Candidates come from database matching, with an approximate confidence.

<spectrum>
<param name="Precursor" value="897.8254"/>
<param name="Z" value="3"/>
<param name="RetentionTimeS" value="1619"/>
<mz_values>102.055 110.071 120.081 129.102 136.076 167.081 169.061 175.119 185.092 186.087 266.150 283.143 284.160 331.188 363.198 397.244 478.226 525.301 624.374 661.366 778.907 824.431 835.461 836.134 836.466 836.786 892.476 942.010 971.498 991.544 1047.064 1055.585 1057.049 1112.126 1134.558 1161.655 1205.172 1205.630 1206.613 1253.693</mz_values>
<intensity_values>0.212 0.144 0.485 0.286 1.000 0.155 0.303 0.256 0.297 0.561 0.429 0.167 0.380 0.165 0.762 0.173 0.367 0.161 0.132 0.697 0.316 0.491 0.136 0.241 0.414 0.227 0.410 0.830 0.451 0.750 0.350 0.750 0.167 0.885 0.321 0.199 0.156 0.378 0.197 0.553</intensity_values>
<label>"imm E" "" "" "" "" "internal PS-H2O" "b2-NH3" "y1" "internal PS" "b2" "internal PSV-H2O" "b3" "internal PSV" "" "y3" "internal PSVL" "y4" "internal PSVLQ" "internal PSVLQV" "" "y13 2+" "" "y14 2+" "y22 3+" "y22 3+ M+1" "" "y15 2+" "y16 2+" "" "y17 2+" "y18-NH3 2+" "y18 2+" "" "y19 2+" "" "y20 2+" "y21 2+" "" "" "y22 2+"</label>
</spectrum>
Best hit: GQPSVLQVVNLPIVERPVC(cam)KDSTR (prob. 0.99)
Modifications: carbamidomethylation on C19
Precursor mass error: +0.2 ppm
Backbone bonds with an ion: 13 of 23
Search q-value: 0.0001
From protein: Prothrombin (F2, P00734)
Location: 518-541
Organism: Homo sapiens
Order not shown by the fragments: G1-Q2, P12-K20, S22-T23

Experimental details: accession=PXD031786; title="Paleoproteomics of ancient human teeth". Organism of origin: Homo sapiens. Sample details: material: ancient tooth. Digestion of the proteins employed trypsin. Data acquired on Orbitrap Exploris 480.